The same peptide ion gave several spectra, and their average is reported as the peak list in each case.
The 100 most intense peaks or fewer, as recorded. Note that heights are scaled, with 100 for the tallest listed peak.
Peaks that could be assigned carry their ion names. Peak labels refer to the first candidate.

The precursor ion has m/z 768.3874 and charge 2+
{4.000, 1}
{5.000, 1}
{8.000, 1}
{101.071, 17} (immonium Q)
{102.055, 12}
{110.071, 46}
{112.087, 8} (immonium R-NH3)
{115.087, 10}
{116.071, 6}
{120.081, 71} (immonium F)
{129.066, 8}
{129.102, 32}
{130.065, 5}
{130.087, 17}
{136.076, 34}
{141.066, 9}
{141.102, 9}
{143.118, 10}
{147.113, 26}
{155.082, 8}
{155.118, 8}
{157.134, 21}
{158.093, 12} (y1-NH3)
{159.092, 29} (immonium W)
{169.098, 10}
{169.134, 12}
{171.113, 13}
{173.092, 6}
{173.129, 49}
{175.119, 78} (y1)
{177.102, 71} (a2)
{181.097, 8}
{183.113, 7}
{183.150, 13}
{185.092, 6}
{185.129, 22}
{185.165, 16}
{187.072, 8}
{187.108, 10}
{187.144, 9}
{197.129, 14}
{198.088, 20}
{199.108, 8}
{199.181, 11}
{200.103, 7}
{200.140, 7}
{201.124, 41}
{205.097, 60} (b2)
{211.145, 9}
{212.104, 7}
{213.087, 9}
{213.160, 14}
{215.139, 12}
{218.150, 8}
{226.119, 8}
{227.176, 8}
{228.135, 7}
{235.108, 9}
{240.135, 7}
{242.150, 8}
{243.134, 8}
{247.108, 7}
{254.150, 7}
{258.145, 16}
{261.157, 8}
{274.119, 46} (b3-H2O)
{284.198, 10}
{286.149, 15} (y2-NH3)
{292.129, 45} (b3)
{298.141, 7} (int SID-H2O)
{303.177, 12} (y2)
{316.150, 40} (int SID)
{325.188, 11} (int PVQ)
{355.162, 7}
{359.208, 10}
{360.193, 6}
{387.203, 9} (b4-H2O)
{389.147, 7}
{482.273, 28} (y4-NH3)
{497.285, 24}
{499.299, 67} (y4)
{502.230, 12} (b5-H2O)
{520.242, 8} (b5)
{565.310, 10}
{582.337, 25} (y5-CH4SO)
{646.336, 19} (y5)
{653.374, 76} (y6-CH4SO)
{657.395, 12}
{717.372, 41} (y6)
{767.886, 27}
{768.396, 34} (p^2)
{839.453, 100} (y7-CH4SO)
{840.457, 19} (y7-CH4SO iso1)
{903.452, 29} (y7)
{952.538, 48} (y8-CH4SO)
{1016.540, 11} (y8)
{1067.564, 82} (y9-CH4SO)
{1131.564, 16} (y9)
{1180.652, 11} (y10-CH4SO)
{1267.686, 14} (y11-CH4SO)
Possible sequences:
1) GFSIDLWAM[+15.9949]PVQR (firm)
Modifications: oxidation on M9
Share of listed intensity explained: 59%
Cleavages seen: 10 of 12
From protein: Dipeptide-binding protein (dppA, P23847)
Protein positions: 371-383
Organism: Escherichia coli
Order not fixed by the main ion series: G1-F2, P10-V11

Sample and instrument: Source organism: Escherichia coli. Acquired with HCD fragmentation.